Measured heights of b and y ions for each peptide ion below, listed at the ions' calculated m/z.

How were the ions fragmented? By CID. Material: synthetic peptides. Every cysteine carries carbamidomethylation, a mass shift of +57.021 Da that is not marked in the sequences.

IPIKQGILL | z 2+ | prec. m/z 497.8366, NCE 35
[211.144,4.2] b(2)
[245.186,7.4] y(2)
[290.694,0.1] b(5)++
[319.205,0.3] b(6)++
[324.228,2.1] b(3)
[336.226,0.1] y(6)++
[358.270,0.3] y(3)
[375.747,4.8] b(7)++
[392.768,1.7] y(7)++
[415.292,0.3] y(4)
[432.289,19.8] b(8)++
[441.295,100.0] y(8)++
[452.323,1.8] b(4)
[543.350,1.2] y(5)
[580.382,0.9] b(5)
[637.403,1.9] b(6)
[671.445,7.3] y(6)
[750.487,15.3] b(7)
[784.529,10.2] y(7)
[863.571,5.7] b(8)
[881.582,6.6] y(8)

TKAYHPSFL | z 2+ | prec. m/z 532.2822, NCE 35
[230.150,13.7] b(2)
[279.170,18.2] y(2)
[301.158,5.3] b(5)++
[301.187,5.3] b(3)
[349.685,0.7] b(6)++
[366.202,2.1] y(3)
[382.192,0.1] y(6)++
[393.201,5.4] b(7)++
[463.255,89.8] y(4)
[464.250,30.1] b(4)
[466.735,44.3] b(8)++
[481.758,6.8] y(8)++
[600.314,14.9] y(5)
[601.309,100.0] b(5)
[698.362,2.9] b(6)
[763.377,11.6] y(6)
[785.394,12.8] b(7)
[834.414,68.8] y(7)
[932.462,3.5] b(8)
[962.509,0.3] y(8)

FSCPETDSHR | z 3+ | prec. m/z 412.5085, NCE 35
[156.593,0.9] y(2)++
[175.119,2.9] y(1)
[200.109,6.7] y(3)++
[235.108,16.8] b(2)
[257.622,2.2] y(4)++
[308.146,7.0] y(5)++
[312.178,3.1] y(2)
[372.667,2.4] y(6)++
[395.138,14.8] b(3)
[399.210,9.4] y(3)
[421.194,71.3] y(7)++
[501.209,100.0] y(8)++
[514.237,5.4] y(4)
[531.203,2.0] b(9)++
[544.725,32.7] y(9)++
[615.284,12.7] y(5)
[621.234,2.3] b(5)
[722.281,0.3] b(6)
[744.327,2.4] y(6)
[837.308,1.4] b(7)
[841.380,1.9] y(7)
[1061.399,0.1] b(9)

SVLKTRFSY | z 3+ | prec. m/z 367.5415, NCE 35
[182.081,1.5] y(1)
[187.108,9.3] b(2)
[214.647,0.1] b(4)++
[265.171,0.1] b(5)++
[269.113,0.4] y(2)
[286.645,0.1] y(4)++
[300.192,0.3] b(3)
[337.169,0.1] y(5)++
[343.221,0.3] b(6)++
[401.216,1.9] y(6)++
[416.756,0.2] b(7)++
[428.287,0.1] b(4)
[457.758,100.0] y(7)++
[460.272,2.8] b(8)++
[507.293,2.2] y(8)++
[529.334,0.1] b(5)
[572.283,0.1] y(4)
[673.330,1.0] y(5)
[801.425,0.1] y(6)

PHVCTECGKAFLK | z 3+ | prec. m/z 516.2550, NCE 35
[147.113,1.0] y(1)
[204.136,0.2] y(3)++
[235.119,36.7] b(2)
[260.197,7.2] y(2)
[298.136,0.6] b(5)++
[332.213,2.0] y(6)++
[334.187,4.9] b(3)
[362.658,1.4] b(6)++
[407.265,1.6] y(3)
[412.228,12.5] y(7)++
[442.673,3.5] b(7)++
[471.184,3.2] b(8)++
[476.750,2.1] y(8)++
[478.302,12.5] y(4)
[494.218,7.8] b(4)
[527.273,3.0] y(9)++
[535.231,1.3] b(9)++
[570.750,2.4] b(10)++
[595.266,4.2] b(5)
[606.397,2.0] y(5)
[607.289,29.2] y(10)++
[644.284,8.7] b(11)++
[656.823,100.0] y(11)++
[663.419,9.0] y(6)
[700.826,24.5] b(12)++
[724.308,9.1] b(6)
[725.352,24.9] y(12)++
[823.449,6.5] y(7)
[884.339,2.5] b(7)
[941.360,1.2] b(8)
[952.492,1.2] y(8)
[1053.540,3.1] y(9)
[1069.455,0.8] b(9)
[1140.492,0.3] b(10)
[1213.570,0.3] y(10)
[1312.639,0.1] y(11)

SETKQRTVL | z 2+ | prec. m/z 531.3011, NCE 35
[217.082,17.6] b(2)
[231.170,2.3] y(2)
[308.692,0.2] y(5)++
[318.130,6.8] b(3)
[332.218,0.1] y(3)
[365.696,2.2] b(6)++
[372.740,5.9] y(6)++
[416.220,5.9] b(7)++
[423.264,100.0] y(7)++
[446.225,1.7] b(4)
[465.754,45.9] b(8)++
[488.319,15.8] y(4)
[574.283,5.2] b(5)
[616.378,37.5] y(5)
[730.384,4.2] b(6)
[744.473,9.5] y(6)
[831.432,2.6] b(7)
[845.520,10.9] y(7)
[930.500,0.8] b(8)

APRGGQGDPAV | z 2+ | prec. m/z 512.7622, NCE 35
[169.097,7.9] b(2)
[189.123,2.4] y(2)
[220.124,0.1] b(5)++
[284.154,0.8] b(6)++
[286.176,63.1] y(3)
[325.198,2.6] b(3)
[370.178,4.1] b(8)++
[382.220,1.1] b(4)
[401.203,3.6] y(4)
[418.704,19.7] b(9)++
[439.241,2.4] b(5)
[454.223,87.9] b(10)++
[458.225,3.4] y(5)
[477.244,2.6] y(10)++
[567.300,4.5] b(6)
[586.283,0.5] y(6)
[624.321,2.9] b(7)
[643.305,0.3] y(7)
[700.326,2.5] y(8)
[739.348,100.0] b(8)
[836.401,2.0] b(9)
[856.427,0.8] y(9)
[907.438,3.0] b(10)

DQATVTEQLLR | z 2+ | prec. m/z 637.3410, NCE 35
[244.093,24.7] b(2)
[288.203,20.9] y(2)
[315.130,17.1] b(3)
[380.222,0.8] y(6)++
[401.287,11.1] y(3)
[416.178,17.7] b(4)
[429.756,0.3] y(7)++
[480.280,5.0] y(8)++
[515.246,16.6] b(5)
[529.346,15.2] y(4)
[579.828,3.0] y(10)++
[616.294,9.1] b(6)
[658.388,21.1] y(5)
[745.336,5.1] b(7)
[759.436,100.0] y(6)
[858.504,45.0] y(7)
[873.395,6.0] b(8)
[959.552,42.5] y(8)
[986.479,18.1] b(9)
[1030.589,43.3] y(9)
[1099.563,17.7] b(10)

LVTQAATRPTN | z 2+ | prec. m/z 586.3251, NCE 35
[213.160,4.2] b(2)
[234.108,2.5] y(2)
[314.207,5.4] b(3)
[331.161,53.3] y(3)
[365.696,0.1] y(7)++
[421.248,3.9] b(8)++
[429.725,1.9] y(8)++
[442.266,3.7] b(4)
[469.775,2.1] b(9)++
[480.249,43.1] y(9)++
[487.262,22.4] y(4)
[513.303,17.1] b(5)
[520.298,11.4] b(10)++
[529.783,1.6] y(10)++
[584.340,0.1] b(6)
[588.310,0.4] y(5)
[659.347,41.0] y(6)
[685.388,9.1] b(7)
[730.384,29.2] y(7)
[841.489,100.0] b(8)
[858.443,7.3] y(8)
[938.542,0.3] b(9)
[959.490,15.5] y(9)
[1039.589,4.5] b(10)
[1058.559,0.5] y(10)

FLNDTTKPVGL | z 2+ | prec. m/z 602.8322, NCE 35
[189.123,9.0] y(2)
[257.173,0.3] y(5)++
[261.160,30.8] b(2)
[288.192,2.2] y(3)
[358.221,0.8] y(7)++
[375.203,12.0] b(3)
[385.245,61.1] y(4)
[459.240,1.6] b(8)++
[472.756,8.8] y(9)++
[490.230,26.1] b(4)
[508.774,4.9] b(9)++
[513.340,26.3] y(5)
[529.298,7.6] y(10)++
[537.285,9.2] b(10)++
[591.277,19.1] b(5)
[614.387,36.1] y(6)
[692.325,20.6] b(6)
[715.435,34.5] y(7)
[820.420,37.5] b(7)
[830.462,29.2] y(8)
[917.473,2.1] b(8)
[944.505,100.0] y(9)
[1016.541,32.8] b(9)
[1057.589,2.3] y(10)
[1073.563,5.6] b(10)